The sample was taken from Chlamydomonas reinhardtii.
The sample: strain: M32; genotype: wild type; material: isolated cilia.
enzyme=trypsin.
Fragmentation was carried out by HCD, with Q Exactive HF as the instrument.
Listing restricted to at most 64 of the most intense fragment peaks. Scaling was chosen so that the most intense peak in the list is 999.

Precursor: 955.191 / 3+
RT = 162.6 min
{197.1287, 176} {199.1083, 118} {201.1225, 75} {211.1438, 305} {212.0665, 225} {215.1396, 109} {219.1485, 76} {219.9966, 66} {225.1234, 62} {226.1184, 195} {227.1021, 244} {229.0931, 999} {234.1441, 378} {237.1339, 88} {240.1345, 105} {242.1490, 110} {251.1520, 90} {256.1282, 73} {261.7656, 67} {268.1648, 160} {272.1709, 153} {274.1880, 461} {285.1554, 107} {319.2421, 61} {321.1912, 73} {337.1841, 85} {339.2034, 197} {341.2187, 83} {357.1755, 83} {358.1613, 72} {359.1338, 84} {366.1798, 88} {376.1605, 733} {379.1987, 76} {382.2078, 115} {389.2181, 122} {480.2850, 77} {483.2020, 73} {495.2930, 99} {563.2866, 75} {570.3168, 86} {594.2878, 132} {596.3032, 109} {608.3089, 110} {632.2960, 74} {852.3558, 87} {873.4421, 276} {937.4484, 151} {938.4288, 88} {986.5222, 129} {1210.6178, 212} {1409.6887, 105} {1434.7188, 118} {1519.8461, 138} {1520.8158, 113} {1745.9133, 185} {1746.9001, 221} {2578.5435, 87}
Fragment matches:
274.1880 y2+
389.2181 y3+
632.2960 y5+
873.4421 y8+
986.5222 y9+
1210.6178 y11+
1519.8461 y14+
1745.9133 y16+
211.1438 b2+
339.2034 b3+
321.1912 b3-H2O+
242.1490 LGA internal
268.1648 PLG internal
285.1554 LGN internal
357.1755 NIE internal
382.2078 PLGN internal
495.2930 PLGNI internal
Rank 1: PLQPLGNIEGVPEPVISHLGALQDDVR - 90%
Modified residues: none | Bonds covered: 10 of 26 | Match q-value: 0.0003 | Protein's organism: Chlamydomonas reinhardtii | Order not fixed by the main ion series: P1-L2, P4-V11, P12-E13, P14-I16, S17-H18, G20-L22, Q23-D24, V26-R27